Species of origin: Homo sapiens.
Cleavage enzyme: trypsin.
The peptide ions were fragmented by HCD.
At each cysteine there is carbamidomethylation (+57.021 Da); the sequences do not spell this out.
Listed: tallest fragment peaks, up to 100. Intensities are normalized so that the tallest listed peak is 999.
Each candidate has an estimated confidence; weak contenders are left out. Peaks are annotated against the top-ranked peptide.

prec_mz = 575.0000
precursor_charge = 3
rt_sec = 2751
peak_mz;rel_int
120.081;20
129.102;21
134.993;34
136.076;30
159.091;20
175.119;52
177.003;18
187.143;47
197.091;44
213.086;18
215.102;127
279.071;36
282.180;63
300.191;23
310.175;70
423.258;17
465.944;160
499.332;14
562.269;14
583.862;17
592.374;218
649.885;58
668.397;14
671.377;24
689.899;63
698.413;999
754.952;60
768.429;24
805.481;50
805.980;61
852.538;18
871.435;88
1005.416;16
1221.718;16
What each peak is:
175.12 → y1 +R
499.33 → y8++
592.37 → y9++ +W
649.89 → y10++ +D
698.41 → y11++ +P
465.94 → y11+++
754.95 → y12++ +I
805.48 → y13++ +T
215.10 → b2 +[Acetyl]-AT
852.54 → y7-NH3
583.86 → y9-NH3++
689.90 → y11-NH3++
197.09 → b2-H2O
310.18 → b3-H2O
300.19 → a3
213.09 → internal-PD
159.09 → imm(W)
805.98 → y13++ 13C
Peptide call: [Acetyl]-ATIPDWKLQLLARR
Confidence in the match: strong, 90%
Modified residues: acetylation on the N-terminus
Molecular formula: C79H131N23O20
Theoretical neutral mass: 1721.9941 Da
Precursor error: -9.2 ppm
Matched intensity: 81%
Taxon: Homo sapiens
Neutral mass: 1721.978 Da
Residues the ladder does not order: K7-R13